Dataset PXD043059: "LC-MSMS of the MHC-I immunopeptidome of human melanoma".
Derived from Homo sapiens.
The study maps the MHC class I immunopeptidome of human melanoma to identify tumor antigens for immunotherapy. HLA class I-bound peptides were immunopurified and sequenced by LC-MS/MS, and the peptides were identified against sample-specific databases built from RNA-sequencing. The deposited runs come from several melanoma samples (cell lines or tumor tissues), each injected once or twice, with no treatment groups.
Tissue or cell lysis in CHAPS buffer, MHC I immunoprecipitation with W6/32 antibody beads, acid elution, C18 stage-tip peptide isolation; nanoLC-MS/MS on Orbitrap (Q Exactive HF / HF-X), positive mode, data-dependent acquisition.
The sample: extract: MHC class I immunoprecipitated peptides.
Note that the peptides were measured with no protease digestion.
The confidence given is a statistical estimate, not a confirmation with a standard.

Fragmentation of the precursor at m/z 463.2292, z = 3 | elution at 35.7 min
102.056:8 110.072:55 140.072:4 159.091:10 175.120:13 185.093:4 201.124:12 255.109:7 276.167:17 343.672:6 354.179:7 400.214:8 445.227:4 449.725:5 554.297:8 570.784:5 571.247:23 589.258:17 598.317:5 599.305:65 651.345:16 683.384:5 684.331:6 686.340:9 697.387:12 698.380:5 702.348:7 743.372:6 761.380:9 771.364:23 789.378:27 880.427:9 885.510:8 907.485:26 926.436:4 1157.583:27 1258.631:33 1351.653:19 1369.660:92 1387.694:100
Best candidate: ETSRDLSHWTR [0.99]
Mods: none
Molecular formula: C58H90N20O20
Calculated monoisotopic mass: 1386.6640 Da
Intensity explained: 53%
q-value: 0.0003
Precursor neutral mass: 1386.666 Da
Identified fragments: 175.120 (y1+), 276.167 (y2+), 599.305 (y4+), 686.340 (y5+), 343.672 (y5++), 400.214 (y6++), 1157.583 (y9+), 1258.631 (y10+), 589.258 (b5+), 702.348 (b6+), 789.378 (b7+), 926.436 (b8+), 570.784 (y9-NH3++), 571.247 (b5-H2O+), 684.331 (b6-H2O+), 771.364 (b7-H2O+), 102.056 (a1+), 761.380 (a7+), 201.124 (LS internal), 110.072 (H immonium), 159.091 (W immonium)